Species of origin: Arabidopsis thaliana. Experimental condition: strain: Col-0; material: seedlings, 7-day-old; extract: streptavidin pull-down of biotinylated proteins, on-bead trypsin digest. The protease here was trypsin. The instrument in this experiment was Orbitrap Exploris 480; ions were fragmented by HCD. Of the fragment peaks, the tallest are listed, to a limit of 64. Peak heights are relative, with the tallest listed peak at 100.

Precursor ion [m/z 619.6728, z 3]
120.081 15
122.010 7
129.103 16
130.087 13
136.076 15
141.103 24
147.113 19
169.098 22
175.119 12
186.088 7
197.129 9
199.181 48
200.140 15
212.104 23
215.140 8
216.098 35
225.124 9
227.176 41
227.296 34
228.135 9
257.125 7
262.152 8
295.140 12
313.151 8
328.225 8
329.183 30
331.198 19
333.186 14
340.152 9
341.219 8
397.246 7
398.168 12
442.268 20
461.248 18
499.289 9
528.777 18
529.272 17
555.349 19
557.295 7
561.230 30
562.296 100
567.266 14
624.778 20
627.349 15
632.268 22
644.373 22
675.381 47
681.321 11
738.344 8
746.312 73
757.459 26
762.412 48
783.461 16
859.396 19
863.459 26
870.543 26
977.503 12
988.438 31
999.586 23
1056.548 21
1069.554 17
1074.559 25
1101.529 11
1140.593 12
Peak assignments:
* 175.119 = y1+
* 262.152 = y2+
* 333.186 = y3+
* 461.248 = y4+
* 562.296 = y5+
* 675.381 = y6+
* 762.412 = y7+
* 863.459 = y8+
* 977.503 = y9+
* 1074.559 = y10+
* 227.176 = b2+
* 328.225 = b3+
* 442.268 = b4+
* 555.349 = b5+
* 783.461 = b7+
* 1056.548 = y10-H2O+
* 528.777 = y10-H2O++
* 529.272 = y10-NH3++
* 199.181 = a2+
* 197.129 = LT-H2O internal
* 200.140 = NL-CO internal
* 212.104 = PN internal
* 215.140 = LT internal
* 216.098 = TN internal
* 228.135 = NL internal
* 295.140 = PNT-H2O internal
* 313.151 = PNT internal
* 329.183 = LTN internal
* 341.219 = NLL internal
Interpretation: ILTNLLDPNTSITQASR
Est. probability: 0.99
Formula: C79H137N23O28
Monoisotopic mass: 1856.0003 Da
Error: -2.0 ppm
Explained intensity: 52%
Cleavages seen: 14 of 16